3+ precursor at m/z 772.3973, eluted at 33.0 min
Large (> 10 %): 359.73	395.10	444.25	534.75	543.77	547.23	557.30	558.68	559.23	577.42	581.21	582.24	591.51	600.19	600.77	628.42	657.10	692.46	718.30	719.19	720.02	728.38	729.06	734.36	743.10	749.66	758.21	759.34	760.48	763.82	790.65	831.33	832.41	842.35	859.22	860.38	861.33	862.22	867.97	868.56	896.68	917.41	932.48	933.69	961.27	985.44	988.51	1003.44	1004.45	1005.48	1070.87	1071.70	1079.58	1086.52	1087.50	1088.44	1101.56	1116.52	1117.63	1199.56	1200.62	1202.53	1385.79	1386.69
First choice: [+229.1629]-ESTPDTPEIIATIHGEGYR
Confidence in the match: 99%
Chemical formula: C98[13C]4H160N25[15N]O35
Theoretical neutral mass: 2314.1644 Da
Explained intensity: 67%
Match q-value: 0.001
Measured neutral mass: 2314.170 Da
Peak labels: b6 860.38, y6 718.30, y9 1003.44, y8 932.48, b8 1086.52, y5 581.21, b9^2 600.19, y9 iso1 1004.45, b6 iso1 861.33, b16^2 961.27, b10^2 657.10, b9 1199.56, y6 iso1 719.19, b8 iso1 1087.50, b14^2 867.97, y7 831.33, b5 759.34, y10 1116.52, y5 iso1 582.24, y13^2 728.38, b9 iso1 1200.62, b8^2 543.77, b3 547.23, y6^2 359.73, b12^2 743.10, b11^2 692.46, b9-H2O^2 591.51, b15^2 896.68, b6-H2O 842.35, y3 395.10, y10^2 558.68, y9-H2O 985.44, b18^2 1070.87

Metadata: The sample analysed here came from Escherichia coli. Protease: trypsin. Spectra were recorded on Orbitrap Fusion using CID fragmentation. Fragment masses are of low resolution, good to about 0.5 m/z.